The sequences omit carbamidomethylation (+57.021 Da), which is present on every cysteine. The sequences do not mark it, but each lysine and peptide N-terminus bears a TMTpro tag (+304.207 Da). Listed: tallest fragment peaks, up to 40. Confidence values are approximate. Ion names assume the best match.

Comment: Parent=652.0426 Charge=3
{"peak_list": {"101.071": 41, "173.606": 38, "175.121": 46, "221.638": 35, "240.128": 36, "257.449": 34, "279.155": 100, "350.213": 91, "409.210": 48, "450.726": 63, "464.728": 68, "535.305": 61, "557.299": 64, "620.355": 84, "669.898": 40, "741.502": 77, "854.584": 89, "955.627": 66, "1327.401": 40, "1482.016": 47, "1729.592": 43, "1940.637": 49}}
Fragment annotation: 175.121 y1, 741.502 y6, 854.584 y7, 955.627 y8, 221.638 b1(2+), 557.299 b2, 279.155 b2(2+), 464.728 b6(2+), 101.071 imm. Q
Best candidate: HDADGQATLLNLLLR 0.99
PTMs: only the fixed ones; Chemical formula: C79[13C]7H145N23[15N]2O26; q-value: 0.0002; Precursor neutral mass: 1953.106 Da

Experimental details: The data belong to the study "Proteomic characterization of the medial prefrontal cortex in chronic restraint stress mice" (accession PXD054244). The sample was sourced from Mus musculus. Sample conditions: material: medial prefrontal cortex. Protease used: trypsin. Run on Orbitrap Fusion Lumos.